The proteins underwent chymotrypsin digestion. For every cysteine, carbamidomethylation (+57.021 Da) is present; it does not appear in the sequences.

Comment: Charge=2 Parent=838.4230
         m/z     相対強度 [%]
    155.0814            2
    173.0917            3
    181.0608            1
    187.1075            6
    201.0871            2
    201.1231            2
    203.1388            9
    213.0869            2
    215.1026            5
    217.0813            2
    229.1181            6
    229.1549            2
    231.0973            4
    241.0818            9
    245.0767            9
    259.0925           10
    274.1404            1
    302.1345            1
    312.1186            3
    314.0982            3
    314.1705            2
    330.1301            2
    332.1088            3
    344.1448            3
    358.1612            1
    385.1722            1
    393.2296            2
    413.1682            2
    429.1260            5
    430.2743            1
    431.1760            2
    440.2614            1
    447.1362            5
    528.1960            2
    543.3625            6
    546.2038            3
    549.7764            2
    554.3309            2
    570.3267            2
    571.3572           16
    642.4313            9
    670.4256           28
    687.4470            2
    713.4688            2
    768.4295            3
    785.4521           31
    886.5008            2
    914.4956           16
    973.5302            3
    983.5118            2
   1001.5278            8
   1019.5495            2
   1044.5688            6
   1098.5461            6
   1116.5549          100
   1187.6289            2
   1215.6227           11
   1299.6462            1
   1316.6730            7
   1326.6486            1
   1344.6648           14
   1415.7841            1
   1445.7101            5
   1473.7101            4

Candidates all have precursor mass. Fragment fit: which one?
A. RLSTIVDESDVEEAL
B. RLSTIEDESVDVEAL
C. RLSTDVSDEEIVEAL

Option A. Matches (b and y ions) = 11 for A, 4 for B and 3 for C.

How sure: 99%
Peaks accounted for:
173.0917  EA-CO internal
187.1075  VD-CO internal
201.0871  EA internal
201.1231  LS internal
203.1388  y2
215.1026  VD internal
217.0813  ES internal
229.1181  VE internal
231.0973  EE-CO internal
241.0818  EE-H2O internal
245.0767  DE internal
259.0925  EE internal
302.1345  SDV internal
312.1186  EEA-H2O internal
314.0982  DES-H2O internal
314.1705  y3-H2O
330.1301  EEA internal
332.1088  DES internal
344.1448  VDE internal
358.1612  VEE internal
393.2296  b7^2+
431.1760  VDES internal
440.2614  b4-H2O
447.1362  DESD internal
543.3625  a5
549.7764  b10-H2O^2+
554.3309  b5-NH3
571.3572  b5
642.4313  a6
670.4256  b6
768.4295  b7-NH3
785.4521  b7
886.5008  a8
914.4956  b8
973.5302  a9
983.5118  b9-H2O
1001.5278  b9
1098.5461  b10-H2O
1116.5549  b10
1187.6289  a11
1215.6227  b11
1316.6730  a12
1326.6486  b12-H2O
1344.6648  b12
1445.7101  a13
1473.7101  b13